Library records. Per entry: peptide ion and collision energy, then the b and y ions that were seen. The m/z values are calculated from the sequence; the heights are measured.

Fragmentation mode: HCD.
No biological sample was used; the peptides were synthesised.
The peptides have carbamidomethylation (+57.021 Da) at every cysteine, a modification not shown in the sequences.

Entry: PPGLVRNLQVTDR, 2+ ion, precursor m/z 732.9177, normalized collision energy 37
175.119 [100] y1
365.218 [6] b4
488.290 [7] b9 2+
490.262 [5] y4
618.321 [6] y5
620.388 [5] b6
635.865 [9] y11 2+
645.862 [7] b12 2+
684.391 [27] y12 2+
731.405 [11] y6
845.448 [19] y7
1290.716 [50] b12

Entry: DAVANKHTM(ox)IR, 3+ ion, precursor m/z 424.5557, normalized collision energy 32
175.119 [41] y1
187.071 [55] b2
288.203 [7] y2
337.176 [9] y5 2+
401.224 [23] y6 2+
458.245 [29] y7 2+
493.764 [100] y8 2+
536.286 [42] y4
543.298 [54] y9 2+
673.345 [48] y5
801.440 [7] y6

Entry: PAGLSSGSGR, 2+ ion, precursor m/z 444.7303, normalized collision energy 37
169.097 [39] b2
175.119 [27] y1
226.119 [51] b3
232.140 [3] y2
319.172 [2] y3
339.203 [2] b4
376.194 [11] y4
463.226 [22] y5
550.258 [70] y6
663.342 [15] y7
720.363 [100] y8
791.401 [96] y9

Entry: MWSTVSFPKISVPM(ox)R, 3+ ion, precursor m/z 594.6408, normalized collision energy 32
175.119 [22] y1
318.127 [26] b2
419.207 [10] y3
472.273 [22] y8 2+
518.276 [5] y4
545.807 [10] y9 2+
589.324 [17] y10 2+
605.308 [16] y5
638.858 [15] y11 2+
689.382 [24] y12 2+
718.392 [15] y6
732.898 [100] y13 2+
804.402 [4] b14 2+
825.937 [32] y14 2+
846.487 [7] y7
943.539 [32] y8
1090.608 [5] y9
1177.640 [4] y10

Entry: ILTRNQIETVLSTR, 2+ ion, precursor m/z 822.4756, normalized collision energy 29
175.119 [100] y1
227.175 [15] b2
476.283 [23] y4
484.324 [12] b4
658.868 [15] y11 2+
676.399 [74] y6
805.441 [59] y7
918.525 [17] y8
968.552 [57] b8
1160.627 [48] y10
1168.668 [22] b10
1281.753 [27] b11

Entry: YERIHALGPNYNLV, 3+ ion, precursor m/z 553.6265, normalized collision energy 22
118.086 [17] y1
231.170 [10] y2
385.701 [2] b6 2+
442.243 [1] b7 2+
470.754 [2] b8 2+
562.298 [1] b4
576.301 [29] b10 2+
657.833 [23] b11 2+
699.357 [1] b5
714.855 [100] b12 2+
771.397 [41] b13 2+
883.478 [2] b7
940.500 [1] b8

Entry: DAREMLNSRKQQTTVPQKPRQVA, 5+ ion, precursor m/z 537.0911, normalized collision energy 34
187.071 [10] b2
189.123 [3] y2
236.611 [2] b4 2+
285.672 [10] y5 2+
302.131 [3] b5 2+
308.519 [2] y8 3+
317.182 [3] y3
343.172 [2] b3
349.719 [3] y6 2+
358.673 [2] b6 2+
415.695 [1] b7 2+
443.895 [2] b11 3+
462.275 [44] y8 2+
472.215 [15] b4
486.581 [2] b12 3+
494.279 [6] y13 3+
511.809 [5] y9 2+
553.946 [6] b14 3+
570.336 [100] y5
586.969 [10] b15 3+
601.309 [9] b10 2+
603.255 [25] b5
612.857 [4] y11 2+
618.022 [3] y16 3+
619.320 [5] b16 3+
656.036 [8] y17 3+
662.006 [2] b17 3+
665.338 [4] b11 2+
676.886 [2] y12 2+
698.431 [10] y6
716.340 [5] b6
729.368 [4] b12 2+
779.891 [2] b13 2+
826.489 [4] y7
830.415 [6] b14 2+
879.949 [15] b15 2+
923.542 [13] y8
992.505 [1] b17 2+